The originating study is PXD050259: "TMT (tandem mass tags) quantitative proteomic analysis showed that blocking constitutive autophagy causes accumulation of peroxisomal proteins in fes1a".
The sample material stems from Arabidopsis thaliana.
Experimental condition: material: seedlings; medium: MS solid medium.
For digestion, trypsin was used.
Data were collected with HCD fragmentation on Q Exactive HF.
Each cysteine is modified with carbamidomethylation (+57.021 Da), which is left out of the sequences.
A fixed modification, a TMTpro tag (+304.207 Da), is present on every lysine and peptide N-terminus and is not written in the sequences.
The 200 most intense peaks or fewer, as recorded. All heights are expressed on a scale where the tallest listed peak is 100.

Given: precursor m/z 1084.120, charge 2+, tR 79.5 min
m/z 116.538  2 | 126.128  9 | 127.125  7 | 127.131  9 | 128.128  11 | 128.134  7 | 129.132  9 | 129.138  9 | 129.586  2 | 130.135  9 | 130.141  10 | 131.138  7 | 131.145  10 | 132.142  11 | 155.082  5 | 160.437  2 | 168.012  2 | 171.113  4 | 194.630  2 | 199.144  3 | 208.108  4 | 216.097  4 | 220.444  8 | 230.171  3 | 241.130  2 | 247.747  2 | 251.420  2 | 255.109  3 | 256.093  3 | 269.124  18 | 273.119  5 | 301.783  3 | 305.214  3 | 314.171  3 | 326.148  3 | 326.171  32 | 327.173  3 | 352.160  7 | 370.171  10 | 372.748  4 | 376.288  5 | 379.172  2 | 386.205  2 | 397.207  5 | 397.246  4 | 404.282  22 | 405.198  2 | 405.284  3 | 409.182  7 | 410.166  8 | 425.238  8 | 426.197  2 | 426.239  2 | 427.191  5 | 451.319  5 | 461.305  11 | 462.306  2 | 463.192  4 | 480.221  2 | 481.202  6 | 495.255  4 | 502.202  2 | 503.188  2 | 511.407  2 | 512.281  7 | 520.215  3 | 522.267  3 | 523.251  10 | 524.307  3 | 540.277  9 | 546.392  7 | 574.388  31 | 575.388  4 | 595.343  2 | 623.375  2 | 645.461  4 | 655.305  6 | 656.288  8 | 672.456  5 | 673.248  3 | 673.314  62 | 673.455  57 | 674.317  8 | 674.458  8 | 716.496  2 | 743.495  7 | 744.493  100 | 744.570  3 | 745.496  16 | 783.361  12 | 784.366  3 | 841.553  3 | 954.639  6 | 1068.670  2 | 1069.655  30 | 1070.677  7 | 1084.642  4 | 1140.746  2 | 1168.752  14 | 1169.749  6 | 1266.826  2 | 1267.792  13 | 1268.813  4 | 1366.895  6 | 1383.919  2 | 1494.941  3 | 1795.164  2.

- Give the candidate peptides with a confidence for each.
  VGLVAPIDVVVQPGNTGLD (confidence 0.99)

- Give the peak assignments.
  - 126.128: reporter
- 127.125: reporter
- 127.131: reporter
- 128.128: reporter
- 128.134: reporter
- 129.132: reporter
- 129.138: reporter
- 130.135: reporter
- 130.141: reporter
- 131.138: reporter
- 131.145: reporter
- 132.142: reporter
- 155.082: int. PG
- 171.113: int. GL
- 199.144: int. VV
- 216.097: int. NT
- 255.109: int. GNT-H2O
- 269.124: int. PGN
- 273.119: int. GNT
- 305.214: whole tag
- 314.171: int. DVV
- 326.171: int. PID
- 327.173: int. PID iso1
- 370.171: int. PGNT
- 376.288: a1
- 386.205: int. NTGL
- 397.207: int. APID
- 404.282: b1
- 405.198: y4
- 405.284: b1 iso1
- 425.238: int. PIDV
- 426.239: int. PIDV iso1
- 427.191: int. PGNTG
- 461.305: b2
- 462.306: b2 iso1
- 524.307: int. PIDVV
- 540.277: int. PGNTGL
- 546.392: a3
- 574.388: b3
- 575.388: b3 iso1
- 623.375: int. PIDVVV
- 645.461: a4
- 655.305: y7-H2O
- 656.288: y7-NH3
- 673.314: y7
- 673.455: b4
- 674.317: y7 iso1
- 674.458: b4 iso1
- 716.496: a5
- 744.493: b5
- 745.496: b5 iso1
- 783.361: y8-H2O
- 784.366: y8-H2O iso1
- 841.553: b6
- 954.639: b7
- 1069.655: b8
- 1267.792: b10